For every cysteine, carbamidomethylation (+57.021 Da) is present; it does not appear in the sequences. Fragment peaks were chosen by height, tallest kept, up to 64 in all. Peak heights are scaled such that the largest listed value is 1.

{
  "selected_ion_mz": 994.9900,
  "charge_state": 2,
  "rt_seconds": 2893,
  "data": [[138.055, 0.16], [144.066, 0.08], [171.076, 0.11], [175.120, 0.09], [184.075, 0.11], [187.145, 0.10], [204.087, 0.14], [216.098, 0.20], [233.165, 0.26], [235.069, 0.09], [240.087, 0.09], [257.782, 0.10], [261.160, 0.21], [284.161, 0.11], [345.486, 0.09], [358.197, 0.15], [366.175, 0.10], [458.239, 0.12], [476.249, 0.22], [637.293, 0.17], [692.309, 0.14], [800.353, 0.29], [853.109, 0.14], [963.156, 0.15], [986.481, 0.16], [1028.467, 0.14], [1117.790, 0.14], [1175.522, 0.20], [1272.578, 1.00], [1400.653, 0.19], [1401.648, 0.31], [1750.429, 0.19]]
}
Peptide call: FLSQIQPFHCEQELGR
Confidence: 90%
Also possible: nothing close
Calculated mass: 1987.9574 Da
Precursor mass error: +4.0 ppm
Share of listed intensity explained: 56%
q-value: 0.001
Peaks accounted for: y1 = 175.120 | internal SQ = 216.098 | a2 = 233.165 | b2 = 261.160 | b4-H2O = 458.239 | b4 = 476.249 | y11-NH3++ = 692.309 | precursor-NH3++ = 986.481 | y8 = 1028.467 | y9 = 1175.522 | y10 = 1272.578 | y11 = 1400.653 | y11 iso1 = 1401.648

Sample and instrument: Digested with trypsin. Precursors were fragmented using HCD.